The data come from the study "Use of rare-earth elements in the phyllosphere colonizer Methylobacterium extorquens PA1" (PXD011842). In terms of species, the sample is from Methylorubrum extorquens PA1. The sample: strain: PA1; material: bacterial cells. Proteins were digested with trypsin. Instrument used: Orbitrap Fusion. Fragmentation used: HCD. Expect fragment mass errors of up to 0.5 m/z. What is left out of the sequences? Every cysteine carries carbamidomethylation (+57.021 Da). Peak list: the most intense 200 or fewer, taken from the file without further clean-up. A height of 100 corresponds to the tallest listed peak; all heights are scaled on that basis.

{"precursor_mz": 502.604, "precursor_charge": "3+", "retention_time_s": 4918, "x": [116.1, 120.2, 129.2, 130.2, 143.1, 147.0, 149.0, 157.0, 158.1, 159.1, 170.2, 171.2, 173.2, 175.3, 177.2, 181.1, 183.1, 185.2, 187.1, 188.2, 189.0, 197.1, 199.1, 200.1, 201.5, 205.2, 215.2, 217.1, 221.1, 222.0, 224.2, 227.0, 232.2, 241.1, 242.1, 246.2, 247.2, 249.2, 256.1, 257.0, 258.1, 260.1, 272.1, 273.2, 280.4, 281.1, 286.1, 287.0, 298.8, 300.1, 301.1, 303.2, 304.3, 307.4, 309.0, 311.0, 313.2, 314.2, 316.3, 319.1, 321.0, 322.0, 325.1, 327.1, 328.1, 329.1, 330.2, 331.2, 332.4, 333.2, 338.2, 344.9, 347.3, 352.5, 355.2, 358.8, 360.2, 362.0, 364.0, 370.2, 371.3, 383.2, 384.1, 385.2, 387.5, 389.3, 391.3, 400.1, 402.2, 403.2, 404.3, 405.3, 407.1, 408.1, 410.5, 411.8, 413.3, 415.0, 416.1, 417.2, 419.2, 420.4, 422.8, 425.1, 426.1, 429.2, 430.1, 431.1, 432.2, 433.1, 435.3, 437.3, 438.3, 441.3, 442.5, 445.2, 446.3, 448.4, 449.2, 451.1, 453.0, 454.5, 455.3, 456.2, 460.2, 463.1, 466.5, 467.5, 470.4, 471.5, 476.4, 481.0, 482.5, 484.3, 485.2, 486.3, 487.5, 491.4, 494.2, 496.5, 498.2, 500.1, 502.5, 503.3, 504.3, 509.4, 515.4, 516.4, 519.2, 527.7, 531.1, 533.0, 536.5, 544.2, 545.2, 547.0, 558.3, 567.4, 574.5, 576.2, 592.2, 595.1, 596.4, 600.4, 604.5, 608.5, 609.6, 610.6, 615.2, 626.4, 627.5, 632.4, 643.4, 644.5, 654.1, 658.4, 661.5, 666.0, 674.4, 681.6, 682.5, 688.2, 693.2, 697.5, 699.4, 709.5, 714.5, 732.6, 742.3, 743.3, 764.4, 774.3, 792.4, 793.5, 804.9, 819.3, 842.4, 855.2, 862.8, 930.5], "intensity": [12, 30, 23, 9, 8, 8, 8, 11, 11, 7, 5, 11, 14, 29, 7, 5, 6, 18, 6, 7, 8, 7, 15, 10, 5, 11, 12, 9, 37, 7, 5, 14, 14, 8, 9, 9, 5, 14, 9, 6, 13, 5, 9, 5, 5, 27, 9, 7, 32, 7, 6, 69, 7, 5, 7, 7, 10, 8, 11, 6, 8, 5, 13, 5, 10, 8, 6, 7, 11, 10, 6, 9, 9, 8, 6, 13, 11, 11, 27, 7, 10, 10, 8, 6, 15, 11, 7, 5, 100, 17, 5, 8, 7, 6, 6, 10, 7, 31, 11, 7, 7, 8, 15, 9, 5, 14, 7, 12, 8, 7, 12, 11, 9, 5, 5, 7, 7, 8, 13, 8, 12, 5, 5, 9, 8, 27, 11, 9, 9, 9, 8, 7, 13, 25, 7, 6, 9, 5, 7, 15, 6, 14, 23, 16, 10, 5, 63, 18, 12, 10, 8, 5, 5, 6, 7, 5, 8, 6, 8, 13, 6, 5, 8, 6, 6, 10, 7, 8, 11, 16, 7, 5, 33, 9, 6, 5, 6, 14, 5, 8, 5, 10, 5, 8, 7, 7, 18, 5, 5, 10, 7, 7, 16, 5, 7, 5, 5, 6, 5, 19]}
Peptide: TFDVLSEAQLVAGR
Estimated confidence: 99%
Other contenders: n/a
Theoretical neutral mass: 1504.7886 Da | Backbone bonds with an ion: 9 of 13 | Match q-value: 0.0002 | Observed mass: 1504.790 Da | Order not fixed by the main ion series: T1-F2, D3-V4, S6-E7, G13-R14
Matched peaks: 232.2 = y2, 303.2 = y3, 402.2 = y4, 515.4 = y5, 643.4 = y6, 714.5 = y7, 930.5 = y9, 249.2 = b2, 463.1 = b4, 792.4 = b7, 158.1 = y1-NH3, 215.2 = y2-NH3, 626.4 = y6-NH3, 221.1 = a2, 120.2 = F immonium, 403.2 = y4 13C, 516.4 = y5 13C, 627.5 = y6-NH3 13C, 644.5 = y6 13C, 793.5 = b7 13C